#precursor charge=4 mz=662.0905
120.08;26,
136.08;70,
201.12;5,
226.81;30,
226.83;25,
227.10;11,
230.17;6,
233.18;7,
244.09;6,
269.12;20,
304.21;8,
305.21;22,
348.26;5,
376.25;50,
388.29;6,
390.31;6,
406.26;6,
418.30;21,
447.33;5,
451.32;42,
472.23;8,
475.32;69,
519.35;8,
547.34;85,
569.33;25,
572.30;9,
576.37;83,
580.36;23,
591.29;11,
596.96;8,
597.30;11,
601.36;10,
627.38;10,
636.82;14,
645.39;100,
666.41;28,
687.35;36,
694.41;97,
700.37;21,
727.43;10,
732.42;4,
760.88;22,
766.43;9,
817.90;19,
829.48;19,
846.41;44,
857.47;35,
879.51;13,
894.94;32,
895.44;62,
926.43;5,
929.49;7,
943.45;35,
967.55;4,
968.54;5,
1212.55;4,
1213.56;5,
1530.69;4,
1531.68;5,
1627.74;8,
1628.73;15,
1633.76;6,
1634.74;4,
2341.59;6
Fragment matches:
  451.32 y1 +K[+304.2071]
  304.21 y2(2+) +R
  572.30 y6(2+)
  636.82 y7(2+) +E
  687.35 y8(2+) +T
  760.88 y9(2+) +F
  817.90 y10(2+) +N
  846.41 y11(2+) +G
  894.94 y12(2+) +P
  596.96 y12(3+)
  418.30 b1 +[+304.2071]-I
  547.34 b2 +E
  694.41 b3 +F
  857.47 b4 +Y
  390.31 a1
  519.35 a2
  666.41 a3
  829.48 a4
  269.12 int PGN
  120.08 immonium F
  136.08 immonium Y
  305.21 intact tag
  597.30 y12(3+) iso1
  895.44 y12(2+) iso1
Rank 1: [+304.2071]-IEFYPGNFTEYEEDRK[+304.2071], 99%
Chemical formula: C109[13C]14H179N23[15N]4O37 | Calculated mass: 2644.3306 Da | Precursor error: +0.9 ppm | Explained intensity: 53% | Bonds covered: 12 of 15 | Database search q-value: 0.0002 | Precursor neutral mass: 2644.333 Da
Apparently also in the isolation window: [+304.2071]-TYMQDLSDFEK[+304.2071], charge 3, m/z 662.34; its peaks: b2 569.33, y2 580.36, b3 700.37, y3 727.43, y5 929.49, b5 943.45

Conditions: The specimen is from Bdellovibrio bacteriovorus HD100. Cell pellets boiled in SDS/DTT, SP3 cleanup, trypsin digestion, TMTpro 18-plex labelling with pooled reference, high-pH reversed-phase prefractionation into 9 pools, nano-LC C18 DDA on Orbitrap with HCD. Sample details: strain: HD100 and K-12 MG1655; material: cell pellet; genotype: wild type; medium: Ca/HEPES buffer. The protease here was trypsin. The spectra were recorded on Orbitrap Fusion Lumos.